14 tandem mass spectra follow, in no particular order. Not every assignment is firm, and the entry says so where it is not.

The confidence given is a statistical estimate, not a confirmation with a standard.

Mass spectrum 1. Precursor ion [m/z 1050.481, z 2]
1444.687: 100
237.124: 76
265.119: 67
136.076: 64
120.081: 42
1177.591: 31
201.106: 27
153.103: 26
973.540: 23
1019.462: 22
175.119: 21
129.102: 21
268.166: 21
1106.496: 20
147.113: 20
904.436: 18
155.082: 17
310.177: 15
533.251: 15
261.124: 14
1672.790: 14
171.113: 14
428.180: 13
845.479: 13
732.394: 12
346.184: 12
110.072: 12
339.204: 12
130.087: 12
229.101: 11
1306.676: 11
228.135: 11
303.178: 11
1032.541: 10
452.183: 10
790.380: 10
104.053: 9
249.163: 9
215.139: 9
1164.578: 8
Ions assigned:
147.113: y1
310.177: y2
904.436: y6
1019.462: y7
1106.496: y8
1444.687: y12
1672.790: y14
265.119: b2
428.180: b3
129.102: y1-H2O
130.087: y1-NH3
237.124: a2
155.082: int PG
171.113: int GL
201.106: int PM-CO
229.101: int PM
261.124: int YP
268.166: int PGL
339.204: int PGLA
104.053: immonium M
120.081: immonium F
136.076: immonium Y
Plausible peptides:
1. TYYPMPGLASN(deam)NWFFYK [95%]
Intensity explained: 71%
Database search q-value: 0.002

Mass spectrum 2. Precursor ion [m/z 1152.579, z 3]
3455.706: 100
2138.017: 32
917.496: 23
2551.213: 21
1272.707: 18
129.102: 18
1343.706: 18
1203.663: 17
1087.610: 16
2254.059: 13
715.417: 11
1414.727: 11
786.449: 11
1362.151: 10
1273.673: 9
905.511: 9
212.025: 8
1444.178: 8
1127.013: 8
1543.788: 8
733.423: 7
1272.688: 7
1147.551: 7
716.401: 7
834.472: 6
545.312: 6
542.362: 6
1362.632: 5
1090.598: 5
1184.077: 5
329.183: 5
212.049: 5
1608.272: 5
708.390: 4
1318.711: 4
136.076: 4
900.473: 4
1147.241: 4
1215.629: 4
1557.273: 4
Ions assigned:
545.312: y5
715.417: y7
786.449: y8
917.496: y9
1087.610: y11
1272.688: y13
1343.706: y14
1543.788: y16
2138.017: y22
1127.013: y23^2
2551.213: y26
1362.151: y28^2
1557.273: y31^2
733.423: b6
834.472: b7
905.511: b8
1090.598: b10
1203.663: b11
1318.711: b12
129.102: y1-H2O
900.473: y9-NH3
716.401: b6-NH3
1362.632: b27-NH3^2
3455.706: p
329.183: int ITN
136.076: immonium Y
Plausible peptides:
1. KITNLYTAGQIN(deam)GTSGYEEAAGQGIMAGINAGRK [90%]
Intensity explained: 77%
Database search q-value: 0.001

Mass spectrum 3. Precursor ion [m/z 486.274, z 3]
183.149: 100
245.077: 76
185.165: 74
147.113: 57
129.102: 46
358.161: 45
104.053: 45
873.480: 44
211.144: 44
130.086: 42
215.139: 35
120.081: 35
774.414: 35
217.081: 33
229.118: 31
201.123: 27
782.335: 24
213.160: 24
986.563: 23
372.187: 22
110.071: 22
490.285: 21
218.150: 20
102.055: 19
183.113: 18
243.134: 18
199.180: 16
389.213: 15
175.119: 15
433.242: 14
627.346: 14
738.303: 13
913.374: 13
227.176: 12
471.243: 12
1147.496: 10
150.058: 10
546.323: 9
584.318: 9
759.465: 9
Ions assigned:
147.113: y1
490.285: y4
627.346: y5
774.414: y6
873.480: y7
986.563: y8
229.118: b2
358.161: b3
471.243: b4
129.102: y1-H2O
130.086: y1-NH3
201.123: a2
102.055: immonium E
110.071: immonium H
120.081: immonium F
Plausible peptides:
1. IDEIIVFHSLE(me)K [85%]
Intensity explained: 41%
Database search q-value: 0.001

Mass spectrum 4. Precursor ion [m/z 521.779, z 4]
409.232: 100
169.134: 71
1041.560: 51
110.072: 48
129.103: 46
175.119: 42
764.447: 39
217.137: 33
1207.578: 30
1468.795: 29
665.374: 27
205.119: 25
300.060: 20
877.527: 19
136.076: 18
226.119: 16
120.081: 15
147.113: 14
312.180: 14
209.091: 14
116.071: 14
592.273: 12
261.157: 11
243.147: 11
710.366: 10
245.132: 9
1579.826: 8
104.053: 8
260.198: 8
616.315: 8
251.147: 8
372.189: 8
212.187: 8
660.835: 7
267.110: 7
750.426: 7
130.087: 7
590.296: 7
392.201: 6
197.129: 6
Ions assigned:
175.119: y1
312.180: y2
409.232: y3
205.119: y3^2
665.374: y5
764.447: y6
877.527: y7
1468.795: y12
245.132: b2
616.315: b5
1207.578: b10
660.835: b11^2
710.366: b12^2
392.201: y3-NH3
1579.826: y13-H2O
217.137: a2
169.134: int PV-CO
197.129: int PV
243.147: int NK
267.110: int EH
372.189: int NKE
592.273: int PVEEH
104.053: immonium M
110.072: immonium H
Plausible peptides:
1. LMNKEPVEEHIVE(me)LPHR [90%]
Intensity explained: 69%
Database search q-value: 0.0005

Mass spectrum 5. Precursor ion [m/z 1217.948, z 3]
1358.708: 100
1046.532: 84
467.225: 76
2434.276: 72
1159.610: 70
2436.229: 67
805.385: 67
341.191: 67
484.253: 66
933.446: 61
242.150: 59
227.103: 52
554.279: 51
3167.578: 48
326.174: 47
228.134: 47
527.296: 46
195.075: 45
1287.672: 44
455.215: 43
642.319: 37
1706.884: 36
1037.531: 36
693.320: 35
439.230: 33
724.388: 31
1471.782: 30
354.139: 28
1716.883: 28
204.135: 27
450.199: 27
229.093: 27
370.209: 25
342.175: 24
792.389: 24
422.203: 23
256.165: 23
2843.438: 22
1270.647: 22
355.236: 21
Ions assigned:
204.135: y2
341.191: y3
527.296: y5
642.319: y6
805.385: y7
933.446: y8
467.225: y8^2
1046.532: y9
1159.610: y10
1287.672: y11
1358.708: y12
1471.782: y13
1716.883: y15
2843.438: y26
256.165: b3
370.209: b4
484.253: b5
1037.531: b10
1270.647: y11-NH3
693.320: b7-NH3
792.389: b8-NH3
227.103: int PE
228.134: int LN
229.093: int NN
242.150: int QL
326.174: int PEV
355.236: int QLL
439.230: int LNNP
455.215: int PEVE
554.279: int PEVEV
Plausible peptides:
1. AALNNPEVEVVAVNDLTDANMLAQLLQYDSVHGK [75%]

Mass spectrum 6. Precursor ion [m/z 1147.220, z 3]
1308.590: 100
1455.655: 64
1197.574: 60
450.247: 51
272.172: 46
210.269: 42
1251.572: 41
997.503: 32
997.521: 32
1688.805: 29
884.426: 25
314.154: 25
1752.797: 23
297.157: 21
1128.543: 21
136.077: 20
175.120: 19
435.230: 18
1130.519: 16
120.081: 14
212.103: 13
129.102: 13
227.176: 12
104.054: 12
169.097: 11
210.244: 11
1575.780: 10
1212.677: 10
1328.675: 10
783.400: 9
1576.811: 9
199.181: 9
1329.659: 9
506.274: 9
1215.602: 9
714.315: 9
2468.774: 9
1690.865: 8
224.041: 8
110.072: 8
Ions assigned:
175.120: y1
272.172: y2
435.230: y3
506.274: y4
1251.572: y10
1308.590: y11
1455.655: y12
714.315: b6
884.426: b8
997.503: b9
1128.543: b10
1215.602: b11
1328.675: b12
1329.659: b24^2
1197.574: b11-H2O
169.097: int PA
212.103: int NP
297.157: int PAQ
104.054: immonium M
120.081: immonium F
136.077: immonium Y
Plausible peptides:
1. ARQENDAVIMSIFVNPAQFGPNE(me)DFEAYPR [15%]
2. ARQENDAVIMSIFVNPAQFGPNEDFE(me)AYPR [15%]
3. ARQENDAVIMSIFVNPAQFGPNED(me)FEAYPR [10%]

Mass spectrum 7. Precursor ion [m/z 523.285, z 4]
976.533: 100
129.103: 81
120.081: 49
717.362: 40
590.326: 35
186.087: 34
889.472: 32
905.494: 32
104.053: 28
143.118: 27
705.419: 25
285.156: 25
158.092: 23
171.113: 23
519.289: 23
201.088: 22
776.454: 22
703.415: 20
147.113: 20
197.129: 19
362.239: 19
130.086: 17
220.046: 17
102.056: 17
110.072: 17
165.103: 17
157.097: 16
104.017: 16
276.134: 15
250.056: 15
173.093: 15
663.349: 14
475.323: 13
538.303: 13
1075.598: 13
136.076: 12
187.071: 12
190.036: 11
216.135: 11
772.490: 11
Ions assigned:
147.113: y1
362.239: y3
475.323: y4
705.419: y6
776.454: y7
905.494: y8
976.533: y9
1075.598: y10
538.303: y10^2
717.362: b6
129.103: y1-H2O
130.086: y1-NH3
285.156: int NAV
102.056: immonium E
104.053: immonium M
Plausible peptides:
1. MNKTELINAVAEASE(me)LSKK [85%]
Intensity explained: 48%
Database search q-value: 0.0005

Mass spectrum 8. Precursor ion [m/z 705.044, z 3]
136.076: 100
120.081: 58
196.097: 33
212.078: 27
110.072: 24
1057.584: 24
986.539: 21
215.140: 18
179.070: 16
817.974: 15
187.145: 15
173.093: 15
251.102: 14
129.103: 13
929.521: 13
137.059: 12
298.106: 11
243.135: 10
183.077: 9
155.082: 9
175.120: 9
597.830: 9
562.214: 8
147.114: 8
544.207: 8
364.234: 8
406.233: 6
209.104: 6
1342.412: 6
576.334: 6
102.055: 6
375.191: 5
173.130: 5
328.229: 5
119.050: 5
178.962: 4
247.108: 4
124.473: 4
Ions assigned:
147.114: y1
406.233: y4
576.334: y6
929.521: y9
986.539: y10
1057.584: y11
597.830: y12^2
817.974: y16^2
129.103: y1-H2O
183.077: b2-H2O
298.106: b3-H2O
562.214: b5-H2O
102.055: a1
173.093: a2
155.082: int GP
187.145: int TL-CO
209.104: int HA
215.140: int TL
364.234: int LLH
110.072: immonium H
136.076: immonium Y
Plausible peptides:
1. EADYTLLLHAGPE(me)IAVASTK [40%]

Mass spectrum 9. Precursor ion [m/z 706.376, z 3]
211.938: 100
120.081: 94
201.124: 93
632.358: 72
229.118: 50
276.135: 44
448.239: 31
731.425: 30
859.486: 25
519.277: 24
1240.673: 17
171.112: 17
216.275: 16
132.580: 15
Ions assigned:
448.239: y4
519.277: y5
632.358: y6
731.425: y7
859.486: y8
229.118: b2
201.124: a2
171.112: int GL
276.135: int FQ
120.081: immonium F
Plausible peptides:
1. DLFQSPTVEGLAQVIASAE(me)K [40%]

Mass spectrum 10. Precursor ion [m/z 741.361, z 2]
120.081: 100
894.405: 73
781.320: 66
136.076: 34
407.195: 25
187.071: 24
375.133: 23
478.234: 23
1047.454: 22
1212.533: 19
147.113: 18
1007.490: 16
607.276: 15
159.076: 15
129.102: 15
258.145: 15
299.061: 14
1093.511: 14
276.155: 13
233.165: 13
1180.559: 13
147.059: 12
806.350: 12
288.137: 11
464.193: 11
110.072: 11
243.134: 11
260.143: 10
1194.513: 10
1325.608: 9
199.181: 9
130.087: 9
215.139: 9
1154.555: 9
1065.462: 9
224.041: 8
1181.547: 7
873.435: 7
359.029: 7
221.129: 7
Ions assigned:
147.113: y1
873.435: y7
1093.511: y9
1180.559: y10
187.071: b2
607.276: b6
129.102: y1-H2O
130.087: y1-NH3
159.076: a2
258.145: int LSG
120.081: immonium F
136.076: immonium Y
Plausible peptides:
1. GELSGYDITSYFK at M+2 [70%]

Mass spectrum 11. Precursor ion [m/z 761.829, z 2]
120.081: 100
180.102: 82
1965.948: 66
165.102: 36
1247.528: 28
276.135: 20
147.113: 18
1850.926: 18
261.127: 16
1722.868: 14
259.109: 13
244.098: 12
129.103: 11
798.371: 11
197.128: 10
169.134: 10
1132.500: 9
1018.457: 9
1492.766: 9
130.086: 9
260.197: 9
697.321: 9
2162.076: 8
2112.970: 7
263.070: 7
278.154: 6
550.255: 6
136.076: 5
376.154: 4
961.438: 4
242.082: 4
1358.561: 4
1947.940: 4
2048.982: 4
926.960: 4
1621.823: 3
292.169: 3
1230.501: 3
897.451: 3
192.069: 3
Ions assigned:
147.113: y1
278.154: y2
550.255: y4
697.321: y5
798.371: y6
961.438: y7
1018.457: y8
1132.500: y9
1247.528: y10
276.135: b2
129.103: y1-H2O
130.086: y1-NH3
261.127: y2-NH3
1230.501: y10-NH3
259.109: b2-NH3
120.081: immonium F
136.076: immonium Y
Plausible peptides:
1. FQDNGYTFE(me)EMK [45%]
2. FQDNGYTFEE(me)MK [45%]

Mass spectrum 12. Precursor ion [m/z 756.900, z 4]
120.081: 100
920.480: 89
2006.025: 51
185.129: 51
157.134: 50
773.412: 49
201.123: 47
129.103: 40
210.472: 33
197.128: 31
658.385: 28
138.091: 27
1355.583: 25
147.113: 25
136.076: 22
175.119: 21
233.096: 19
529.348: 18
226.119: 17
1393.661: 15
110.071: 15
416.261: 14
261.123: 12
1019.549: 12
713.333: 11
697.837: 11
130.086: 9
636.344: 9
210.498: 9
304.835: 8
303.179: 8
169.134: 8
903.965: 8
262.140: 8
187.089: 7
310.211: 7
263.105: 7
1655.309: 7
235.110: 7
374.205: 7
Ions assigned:
175.119: y1
303.179: y2
416.261: y3
529.348: y4
658.385: y5
773.412: y6
920.480: y7
1019.549: y8
261.123: b2
374.205: b3
903.965: b16^2
2006.025: b18
110.071: immonium H
120.081: immonium F
136.076: immonium Y
Plausible peptides:
1. PYIQQKPDIVIHTTGDQAVFDELLQR [90%]
Intensity explained: 48%
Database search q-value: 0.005

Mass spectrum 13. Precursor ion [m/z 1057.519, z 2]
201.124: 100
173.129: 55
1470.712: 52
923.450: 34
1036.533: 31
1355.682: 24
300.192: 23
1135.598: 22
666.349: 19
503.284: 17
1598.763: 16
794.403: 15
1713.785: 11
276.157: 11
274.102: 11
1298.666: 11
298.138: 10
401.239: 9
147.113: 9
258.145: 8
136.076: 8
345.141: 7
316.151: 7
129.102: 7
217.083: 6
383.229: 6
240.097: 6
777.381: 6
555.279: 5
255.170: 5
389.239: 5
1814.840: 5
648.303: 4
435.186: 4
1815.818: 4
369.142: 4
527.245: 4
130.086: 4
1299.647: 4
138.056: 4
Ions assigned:
147.113: y1
276.157: y2
389.239: y3
503.284: y4
666.349: y5
794.403: y6
923.450: y7
1036.533: y8
1135.598: y9
1298.666: y10
1355.682: y11
1470.712: y12
1598.763: y14
1713.785: y15
1814.840: y16
201.124: b2
300.192: b3
401.239: b4
129.102: y1-H2O
130.086: y1-NH3
258.145: y2-H2O
777.381: y6-NH3
383.229: b4-H2O
555.279: b6-H2O
173.129: a2
217.083: int TD
274.102: int TDG
298.138: int VTD-H2O
316.151: int VTD
345.141: int TDGA
435.186: int N(deam)GYV
136.076: immonium Y
Plausible peptides:
1. SLVTDGAN(deam)GYVIEQYNIEK [99%]
Intensity explained: 94%
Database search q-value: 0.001

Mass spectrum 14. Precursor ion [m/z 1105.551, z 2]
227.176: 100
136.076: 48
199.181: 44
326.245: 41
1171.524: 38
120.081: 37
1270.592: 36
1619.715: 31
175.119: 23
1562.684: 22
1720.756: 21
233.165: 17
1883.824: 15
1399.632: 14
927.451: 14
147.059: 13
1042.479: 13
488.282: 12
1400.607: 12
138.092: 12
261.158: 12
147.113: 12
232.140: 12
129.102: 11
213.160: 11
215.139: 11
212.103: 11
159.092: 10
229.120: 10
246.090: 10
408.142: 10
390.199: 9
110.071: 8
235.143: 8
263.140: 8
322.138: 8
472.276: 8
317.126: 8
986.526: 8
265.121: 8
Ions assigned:
175.119: y1
488.282: y4
927.451: y7
1042.479: y8
1171.524: y9
1270.592: y10
1399.632: y11
1562.684: y12
1619.715: y13
1720.756: y14
1883.824: y15
227.176: b2
326.245: b3
199.181: a2
213.160: int IV
235.143: int VY-CO
263.140: int VY
322.138: int YTG
120.081: immonium F
136.076: immonium Y
Plausible peptides:
1. IIVYTGYEVEDYFEEAIR at M+1 [90%]
Intensity explained: 72%
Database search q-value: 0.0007

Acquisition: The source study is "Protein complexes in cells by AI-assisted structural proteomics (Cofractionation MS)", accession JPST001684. The sample comes from Bacillus subtilis subsp. subtilis str. 168. Digestion protease: trypsin. Acquired on Q Exactive.